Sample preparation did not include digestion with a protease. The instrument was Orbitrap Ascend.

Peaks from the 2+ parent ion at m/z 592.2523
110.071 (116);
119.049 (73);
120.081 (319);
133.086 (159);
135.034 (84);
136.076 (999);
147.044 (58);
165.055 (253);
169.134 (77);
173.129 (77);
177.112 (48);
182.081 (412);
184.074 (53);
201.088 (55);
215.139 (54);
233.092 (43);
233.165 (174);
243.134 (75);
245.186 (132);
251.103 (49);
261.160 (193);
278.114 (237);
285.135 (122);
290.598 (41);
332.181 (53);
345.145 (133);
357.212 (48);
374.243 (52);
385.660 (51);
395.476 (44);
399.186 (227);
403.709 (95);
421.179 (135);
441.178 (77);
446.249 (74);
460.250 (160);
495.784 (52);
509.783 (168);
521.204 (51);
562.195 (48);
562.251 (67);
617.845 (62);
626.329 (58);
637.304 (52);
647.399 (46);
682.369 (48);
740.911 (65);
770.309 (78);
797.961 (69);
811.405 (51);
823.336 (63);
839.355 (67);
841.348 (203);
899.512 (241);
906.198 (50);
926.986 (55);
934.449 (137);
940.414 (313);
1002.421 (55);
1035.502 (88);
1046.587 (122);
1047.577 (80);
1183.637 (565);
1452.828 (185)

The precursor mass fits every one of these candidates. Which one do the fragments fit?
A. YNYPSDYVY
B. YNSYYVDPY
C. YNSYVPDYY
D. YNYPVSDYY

Option: D; peptide: YNYPVSDYY. Compare the matched b and y ions: 4 for A, 3 for B, 5 for C and 7 for D.

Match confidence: 0.98
Fragment assignments: 136.076 = Y immonium | 182.081 = y1 | 278.114 = b2 | 399.186 = internal PVSD | 345.145 = y2 | 441.178 = b3 | 562.251 = internal PVSDY | 839.355 = b7 | 1002.421 = b8 | 637.304 = b5 | 521.204 = b4-NH3